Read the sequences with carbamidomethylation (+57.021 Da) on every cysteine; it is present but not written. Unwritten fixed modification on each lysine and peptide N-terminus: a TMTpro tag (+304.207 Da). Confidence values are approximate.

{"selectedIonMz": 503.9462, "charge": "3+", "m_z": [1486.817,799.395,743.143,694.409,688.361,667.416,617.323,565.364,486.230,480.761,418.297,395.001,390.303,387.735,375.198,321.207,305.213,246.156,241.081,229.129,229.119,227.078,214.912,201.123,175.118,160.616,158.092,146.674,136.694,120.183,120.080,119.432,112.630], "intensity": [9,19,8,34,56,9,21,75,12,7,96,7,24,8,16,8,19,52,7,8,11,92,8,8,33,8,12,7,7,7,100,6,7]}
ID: LFEQALEEAR [50%]; IFEQALEEAR [50%]
Precursor neutral mass: 1508.817 Da
Marked peaks (best match): 120.080 is imm(F), 158.092 is y1-NH3, 175.118 is y1, 229.129 is y2-NH3, 246.156 is y2, 305.213 is cleaved tag, 375.198 is y3, 390.303 is a1, 418.297 is b1, 486.230 is y4-H2O, 565.364 is b2, 617.323 is y5, 688.361 is y6, 694.409 is b3, 799.395 is y7-NH3

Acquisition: The sample was digested using trypsin. The instrument was Orbitrap Exploris 480. Where isotope peaks gave a fragment's charge, it was converted to its singly charged m/z.